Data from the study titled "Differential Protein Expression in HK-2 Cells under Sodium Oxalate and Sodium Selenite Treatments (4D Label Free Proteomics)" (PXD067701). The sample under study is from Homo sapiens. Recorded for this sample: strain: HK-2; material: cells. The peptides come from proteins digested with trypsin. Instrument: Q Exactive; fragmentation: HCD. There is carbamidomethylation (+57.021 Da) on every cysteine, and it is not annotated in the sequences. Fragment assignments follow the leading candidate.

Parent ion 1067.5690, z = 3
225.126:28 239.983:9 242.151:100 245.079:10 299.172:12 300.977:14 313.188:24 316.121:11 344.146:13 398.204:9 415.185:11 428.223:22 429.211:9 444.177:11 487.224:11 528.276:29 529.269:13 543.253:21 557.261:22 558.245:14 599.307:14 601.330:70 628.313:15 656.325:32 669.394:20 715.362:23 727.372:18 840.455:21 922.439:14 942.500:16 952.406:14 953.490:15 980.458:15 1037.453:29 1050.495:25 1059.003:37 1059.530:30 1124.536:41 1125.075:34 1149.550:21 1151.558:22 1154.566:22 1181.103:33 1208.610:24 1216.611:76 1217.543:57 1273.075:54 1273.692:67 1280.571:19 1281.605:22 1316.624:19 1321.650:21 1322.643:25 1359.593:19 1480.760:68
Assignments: 225.13 [b2-NH3], 242.15 [b2], 313.19 [b3], 344.15 [int(DEV)], 415.19 [int(ADEV)], 557.26 [b5], 601.33 [y5], 656.33 [b6], 715.36 [y6], 840.46 [b8], 942.50 [y8], 1059.00 [y18-H2O++], 1181.10 [y20++], 1216.61 [y21++], 1321.65 [y11], 1322.64 [y11 M+1]
Proposed peptides:
#1 IQADEVIAILDQEQQGKHELNINPKDEL, 0.90
Monoisotopic mass: 3199.6361 Da
Matched intensity: 38%
Backbone bonds with an ion: 10 of 27
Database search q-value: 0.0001
Species: Homo sapiens
Precursor neutral mass: 3199.685 Da
Order taken from the database: I1-Q2, D4-E5, I9-K17, H18-L20, N21-I22, P24-L28